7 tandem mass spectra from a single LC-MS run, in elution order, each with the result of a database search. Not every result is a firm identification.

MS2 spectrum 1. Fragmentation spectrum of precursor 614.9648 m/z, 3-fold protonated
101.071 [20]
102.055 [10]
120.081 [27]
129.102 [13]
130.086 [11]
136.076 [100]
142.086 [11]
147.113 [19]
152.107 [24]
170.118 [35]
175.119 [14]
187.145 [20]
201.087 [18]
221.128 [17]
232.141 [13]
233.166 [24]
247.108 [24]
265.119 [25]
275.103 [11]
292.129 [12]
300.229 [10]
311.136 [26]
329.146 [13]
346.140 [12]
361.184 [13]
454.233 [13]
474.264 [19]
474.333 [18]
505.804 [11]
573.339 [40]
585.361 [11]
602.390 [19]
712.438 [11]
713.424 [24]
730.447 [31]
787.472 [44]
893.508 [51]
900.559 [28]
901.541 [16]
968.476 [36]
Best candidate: EYAEDDNIYQQK[+86.0368]IK (0.40)
Matched peaks: 136.076: Y immonium, 893.508: y6, 730.447: y5, 265.119: a2, 713.424: y5-NH3, 101.071: Q immonium, 602.390: y4, 147.113: y1, 474.333: y3, 129.102: y1-H2O, 346.140: b3-H2O, 130.086: y1-NH3, 585.361: y4-NH3, 275.103: b2-H2O, 102.055: a1

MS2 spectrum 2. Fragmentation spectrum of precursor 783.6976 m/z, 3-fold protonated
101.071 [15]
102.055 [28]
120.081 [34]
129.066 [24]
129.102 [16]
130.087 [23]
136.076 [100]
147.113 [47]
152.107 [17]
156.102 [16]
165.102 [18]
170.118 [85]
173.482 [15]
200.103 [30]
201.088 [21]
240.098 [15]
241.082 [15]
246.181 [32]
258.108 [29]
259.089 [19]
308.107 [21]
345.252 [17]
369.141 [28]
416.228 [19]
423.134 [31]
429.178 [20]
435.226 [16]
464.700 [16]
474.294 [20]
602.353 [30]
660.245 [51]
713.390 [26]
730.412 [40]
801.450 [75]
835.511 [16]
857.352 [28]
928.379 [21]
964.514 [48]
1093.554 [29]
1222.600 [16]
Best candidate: FC[+57.0215]DYGK[+86.0368]AAGAEEYAQQEVVK (0.90)
Matched peaks: 136.076: Y immonium, 801.450: y7, 964.514: y8, 147.113: y1, 730.412: y6, 120.081: F immonium, 246.181: y2, 423.134: b3, 602.353: y5, 200.103: int(AQ), 1093.554: y9, 258.108: int(QE), 857.352: b6, 102.055: E immonium, 713.390: y6-NH3, 129.066: int(AG), 130.087: y1-NH3, 308.107: b2, 201.088: int(AE), 474.294: y4, 429.178: b6^2, 345.252: y3, 464.700: b7^2, 1222.600: y10, 435.226: int(YGK[+86.0368]), 129.102: y1-H2O, 101.071: Q immonium, 240.098: int(QE-H2O)

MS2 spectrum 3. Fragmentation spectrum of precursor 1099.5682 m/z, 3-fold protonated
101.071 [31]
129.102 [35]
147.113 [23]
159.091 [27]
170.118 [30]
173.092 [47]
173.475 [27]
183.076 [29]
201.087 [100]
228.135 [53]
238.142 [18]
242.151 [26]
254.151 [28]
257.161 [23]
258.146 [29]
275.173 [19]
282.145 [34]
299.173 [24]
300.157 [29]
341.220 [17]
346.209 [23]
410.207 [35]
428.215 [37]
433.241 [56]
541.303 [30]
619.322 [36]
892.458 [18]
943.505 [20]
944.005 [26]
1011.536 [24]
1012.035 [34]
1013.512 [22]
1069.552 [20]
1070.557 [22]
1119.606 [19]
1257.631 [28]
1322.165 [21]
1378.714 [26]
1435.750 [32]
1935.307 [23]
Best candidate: EAVQLLEDYK[+86.0368]HGTLRPGVTNEQLWSAQK (0.35)
Matched peaks: 201.087: b2, 433.241: y4, 228.135: int(VQ), 173.092: a2, 428.215: b4, 619.322: y5, 410.207: b4-H2O, 129.102: y1-H2O, 282.145: b3-H2O, 1012.035: y18^2 iso1, 101.071: Q immonium, 541.303: b5, 258.146: y2-NH3, 300.157: b3, 183.076: b2-H2O, 1257.631: y21^2, 254.151: int(PGV), 159.091: W immonium, 242.151: int(QL), 1378.714: y23^2, 299.173: int(AVQ), 1011.536: y18^2, 257.161: y2-H2O, 346.209: y3, 147.113: y1, 1322.165: y22^2, 275.173: y2, 341.220: int(VQL)

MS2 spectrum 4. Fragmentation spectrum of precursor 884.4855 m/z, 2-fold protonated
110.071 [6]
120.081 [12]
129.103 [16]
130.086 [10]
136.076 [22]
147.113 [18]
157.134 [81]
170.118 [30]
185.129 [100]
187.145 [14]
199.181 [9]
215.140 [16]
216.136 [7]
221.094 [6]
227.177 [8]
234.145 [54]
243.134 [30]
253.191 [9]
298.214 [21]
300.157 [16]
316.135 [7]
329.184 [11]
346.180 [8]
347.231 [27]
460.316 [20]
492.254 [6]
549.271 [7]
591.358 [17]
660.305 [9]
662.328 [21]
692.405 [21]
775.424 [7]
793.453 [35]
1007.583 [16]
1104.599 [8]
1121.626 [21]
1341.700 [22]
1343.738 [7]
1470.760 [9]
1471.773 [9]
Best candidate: ALLEGYNK[+86.0368]TTMLLSK (0.90)
Matched peaks: 185.129: b2, 157.134: a2, 234.145: y2, 793.453: y7, 243.134: int(LE), 347.231: y3, 136.076: Y immonium, 1341.700: y11, 1121.626: y9, 692.405: y6, 298.214: b3, 460.316: y4, 147.113: y1, 591.358: y5, 215.140: int(LE-CO), 1007.583: y8, 129.103: y1-H2O, 300.157: int(LEG), 329.184: int(NK[+86.0368]), 130.086: y1-NH3, 199.181: int(LL-CO), 1471.773: y12 iso1, 1470.760: y12, 227.177: int(LL), 1104.599: y9-NH3, 346.180: int(TML), 549.271: int(GYNK[+86.0368]), 216.136: y2-H2O, 221.094: int(GY)

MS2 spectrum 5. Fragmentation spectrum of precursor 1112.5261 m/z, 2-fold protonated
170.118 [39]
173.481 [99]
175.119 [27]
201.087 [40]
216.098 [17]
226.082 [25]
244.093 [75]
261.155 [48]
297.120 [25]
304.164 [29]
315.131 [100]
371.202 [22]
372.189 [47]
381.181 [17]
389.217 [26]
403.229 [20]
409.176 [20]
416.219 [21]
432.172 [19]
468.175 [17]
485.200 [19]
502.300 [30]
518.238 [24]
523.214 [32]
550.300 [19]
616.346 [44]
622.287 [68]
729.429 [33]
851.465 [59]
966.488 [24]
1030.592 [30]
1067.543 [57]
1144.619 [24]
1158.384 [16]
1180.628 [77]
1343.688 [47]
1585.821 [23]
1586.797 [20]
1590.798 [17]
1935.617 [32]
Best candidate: STNEAMEWMNSK[+86.0368]LNLQNK (0.85)
Matched peaks: 315.131: int(NEA), 261.155: y2, 372.189: y3-NH3, 616.346: y5, 729.429: y6, 1030.592: y8, 502.300: y4, 389.217: y3, 297.120: int(NEA-H2O), 1144.619: y9, 371.202: y3-H2O, 432.172: b4, 485.200: b5-H2O, 1590.798: y12

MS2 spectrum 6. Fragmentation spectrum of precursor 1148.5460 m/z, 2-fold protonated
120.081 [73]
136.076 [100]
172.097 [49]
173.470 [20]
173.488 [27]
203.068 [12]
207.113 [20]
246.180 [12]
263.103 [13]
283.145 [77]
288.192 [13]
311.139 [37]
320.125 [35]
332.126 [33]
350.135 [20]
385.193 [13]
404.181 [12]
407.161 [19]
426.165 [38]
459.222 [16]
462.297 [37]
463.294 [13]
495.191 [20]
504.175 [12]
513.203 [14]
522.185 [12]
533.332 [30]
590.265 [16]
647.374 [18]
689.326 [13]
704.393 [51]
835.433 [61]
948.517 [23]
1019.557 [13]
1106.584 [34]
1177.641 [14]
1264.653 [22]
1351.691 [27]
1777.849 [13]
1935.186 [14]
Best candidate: YFDSFGDLSSASAIM[+15.9949]GNAK[+72.0211]VK (0.85)
Matched peaks: 136.076: Y immonium, 283.145: a2, 120.081: F immonium, 835.433: y7, 426.165: b3, 311.139: b2, 320.125: int(FGD), 1106.584: y10, 332.126: int(FDS-H2O), 1351.691: y13, 948.517: y8, 1264.653: y12, 495.191: b4-H2O, 350.135: int(FDS), 513.203: b4, 263.103: int(FD), 1019.557: y9, 203.068: int(DS), 246.180: y2

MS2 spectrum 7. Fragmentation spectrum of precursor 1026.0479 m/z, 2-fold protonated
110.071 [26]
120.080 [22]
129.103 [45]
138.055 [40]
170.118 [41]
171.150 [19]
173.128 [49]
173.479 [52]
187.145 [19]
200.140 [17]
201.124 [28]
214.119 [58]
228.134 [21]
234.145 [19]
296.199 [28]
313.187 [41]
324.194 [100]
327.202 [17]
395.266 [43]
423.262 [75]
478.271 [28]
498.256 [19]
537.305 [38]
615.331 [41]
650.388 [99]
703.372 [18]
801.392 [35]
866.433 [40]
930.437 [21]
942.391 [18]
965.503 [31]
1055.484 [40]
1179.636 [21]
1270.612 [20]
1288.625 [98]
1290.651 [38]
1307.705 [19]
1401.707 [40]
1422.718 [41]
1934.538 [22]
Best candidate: TVSDLIDQK[+86.0368]VYELQASR (0.40)
Matched peaks: 173.128: a2, 1422.718: y11, 313.187: int(LQA), 866.433: y7, 965.503: y8, 201.124: b2, 1179.636: y9, 498.256: b5-H2O, 1307.705: y10, 703.372: y6

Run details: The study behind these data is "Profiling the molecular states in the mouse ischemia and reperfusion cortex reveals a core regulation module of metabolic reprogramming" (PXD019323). The sample was sourced from Mus musculus. The digest was prepared with trypsin. For these measurements the instrument was Q Exactive Plus and fragmentation was done by HCD.